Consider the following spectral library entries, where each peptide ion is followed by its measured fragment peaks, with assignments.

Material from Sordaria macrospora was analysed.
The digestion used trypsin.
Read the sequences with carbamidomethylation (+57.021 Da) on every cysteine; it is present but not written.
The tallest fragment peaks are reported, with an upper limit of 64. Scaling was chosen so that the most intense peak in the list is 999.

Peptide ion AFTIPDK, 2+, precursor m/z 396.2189
[
72.081 [31]
74.060 [10] Imm-T
84.081 [43] Imm-K-NH3
86.097 [132] Imm-L/I
120.081 [724] Imm-F
129.102 [56] y1-H2O
130.086 [49] y1-NH3
139.123 [67]
147.113 [129] y1
169.134 [30]
187.144 [62] internal TI-CO
191.118 [650] a2
196.747 [26]
197.129 [25] internal TI-H2O
213.087 [78] internal PD
215.139 [26] internal TI
219.113 [145] b2
221.128 [14] internal FT-CO
244.130 [11] y2-H2O
249.123 [21] internal FT
262.140 [88] y2
301.838 [10]
302.148 [36] b3-H2O
316.201 [16]
320.159 [40] b3
327.676 [11]
341.183 [63] y3-H2O
351.695 [65] y6-H2O^2+
359.192 [999] y3
387.242 [60]
472.277 [72] y4
573.324 [134] y5
583.307 [33]
]
ID confidence: 99%

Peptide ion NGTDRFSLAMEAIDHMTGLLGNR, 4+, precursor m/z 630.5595
[
175.090 [98] internal AM-CO
175.119 [94] y1
201.087 [51] internal EA
203.085 [71] internal AM
225.098 [52] internal DH-CO
233.095 [101]
253.093 [139] internal DH
261.090 [130] internal ME
269.107 [68] internal HM
332.127 [195] internal AME
346.183 [459] y3
366.178 [71] internal IDH
409.224 [80]
459.267 [437] y4
548.252 [74]
566.255 [38]
568.254 [34]
572.349 [65] y5
573.338 [38]
697.293 [53]
712.408 [36] y7-H2O
720.401 [41]
730.419 [999] y7
743.306 [112]
760.330 [135] b7-H2O
761.325 [233] b7-NH3
778.351 [257] b7
783.713 [72]
802.390 [58] y22^3+
802.726 [158] y22^3+ isotope
806.391 [35] y15-NH3^2+
814.900 [150] y15^2+
817.449 [162]
832.385 [38]
843.453 [43] y8-H2O
846.411 [41]
857.374 [89]
861.460 [885] y8
863.440 [174] a8
873.429 [128] b8-H2O
874.401 [246] b8-NH3
888.424 [37]
891.428 [386] b8
917.445 [65]
928.412 [93]
934.476 [82] a9
945.441 [328] b9-NH3
962.469 [714] b9
974.930 [60]
998.517 [784] y9
1076.476 [39] b10-NH3
1093.503 [133] b10
1113.541 [839] y10
1226.621 [274] y11
1279.651 [61] y12-H2O
1297.668 [586] y12
1298.644 [35]
1407.656 [39]
1408.645 [52]
1408.695 [295] y13-H2O
1426.711 [647] y13
1557.739 [640] y14
2248.067 [98]
2329.123 [82]
]
ID confidence: 99%